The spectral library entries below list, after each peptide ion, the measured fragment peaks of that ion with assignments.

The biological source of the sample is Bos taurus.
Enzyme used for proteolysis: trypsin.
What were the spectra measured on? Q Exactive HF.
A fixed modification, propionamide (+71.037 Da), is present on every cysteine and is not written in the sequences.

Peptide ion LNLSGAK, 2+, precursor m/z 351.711
60.045 1% (S immonium)
69.070 3%
70.066 2%
72.081 4%
84.045 2%
84.081 5% (K-NH3 immonium)
86.097 100% (L/I immonium)
101.060 2%
101.071 2%
110.071 2%
114.091 3%
129.102 6% (y_1-H2O)
130.086 2% (y_1-NH3)
131.118 1%
142.123 2%
147.113 6% (y_1)
157.133 3%
173.128 3%
175.119 2%
183.113 4%
185.128 1%
187.143 5%
200.139 5% (a_2)
211.108 4% (b_2-NH3)
212.955 1%
212.975 2%
215.139 3%
216.099 2% (int(SGA))
218.150 5% (y_2)
228.133 8% (b_2)
240.135 1%
258.145 2% (y_3-NH3)
272.161 2%
275.172 3% (y_3)
303.176 2%
303.565 1%
327.162 1%
329.200 1%
331.234 1%
335.632 1%
343.196 2% (parent-NH3^2)
362.203 8% (y_4)
475.288 10% (y_5)
489.302 6%
503.289 2%
572.301 7% (y_6-NH3)
589.329 15% (y_6)
590.345 7%
600.327 1%
ID confidence: firm

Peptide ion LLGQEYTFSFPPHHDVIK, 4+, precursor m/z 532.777
147.113 20% (y_1)
153.825 9%
159.092 16%
159.114 11%
173.091 11%
173.127 8%
175.119 24%
186.087 14%
187.086 11%
197.129 13%
199.180 39% (a_2)
201.087 20%
201.122 8%
207.114 27%
219.149 9%
221.129 14%
227.177 12% (b_2)
233.165 32%
235.108 13%
249.124 10%
260.199 12% (y_2)
261.160 19%
272.173 10%
280.398 8%
288.205 18%
289.207 25%
315.129 12% (int(GQE))
369.225 25%
374.709 16% (y_6^2)
385.255 17%
423.235 11% (y_7^2)
428.214 11% (int(LGQE))
433.215 26%
468.295 10%
471.761 100% (y_8^2)
504.255 21%
514.300 17%
515.275 9%
516.313 14%
541.294 14% (b_5)
545.305 11% (y_9^2)
574.284 8%
584.254 10%
585.338 24%
588.817 16% (y_10^2)
611.351 11% (y_5)
615.362 26%
656.372 22%
667.313 21%
683.336 11%
704.364 11% (b_6)
728.413 10%
738.357 20%
743.407 23%
748.408 18% (y_6)
749.396 10%
785.887 10% (y_13-NH3^2)
796.421 14%
801.461 15%
803.441 27%
845.465 29% (y_7)
942.520 40% (y_8)
943.508 15%
1343.262 9%
ID confidence: firm

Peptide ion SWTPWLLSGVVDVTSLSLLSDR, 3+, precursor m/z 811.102
175.119 66% (y_1)
175.587 19%
187.087 18%
187.107 27%
201.307 18%
206.359 19%
244.127 18% (int(SGV))
246.124 32% (a_2)
258.108 26%
272.172 16%
274.118 77% (b_2)
284.136 19% (int(PW))
303.555 27%
309.982 18%
350.238 19%
377.177 32% (y_3)
389.120 17%
397.224 43% (int(PWL))
463.222 19%
490.262 43% (y_4)
491.754 21%
603.343 37% (y_5)
640.717 20%
654.359 20% (int(PWLLSG))
690.377 100% (y_6)
721.329 23%
753.411 33%
754.393 20%
771.388 22% (b_6)
803.455 32% (y_7)
820.403 30%
890.499 83% (y_8)
891.489 32%
991.535 78% (y_9)
1090.601 46% (y_10)
1205.652 42% (y_11)
1304.691 28% (y_12)
1590.971 21%
ID confidence: firm